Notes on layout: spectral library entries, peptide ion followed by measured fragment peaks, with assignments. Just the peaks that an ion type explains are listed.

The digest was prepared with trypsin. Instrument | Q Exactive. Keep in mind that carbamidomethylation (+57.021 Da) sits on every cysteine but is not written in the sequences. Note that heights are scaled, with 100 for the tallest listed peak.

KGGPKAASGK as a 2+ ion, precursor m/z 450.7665
101.107  7 a1
129.102  88 y1-H2O
130.085  66 y1-NH3
147.112  85 y1
186.122  28 b2
187.107  7 y2-NH3
204.133  100 y2
539.326  32 b6
726.420  9 a9
754.415  14 b9
772.425  11 y9
Estimated probability: 99%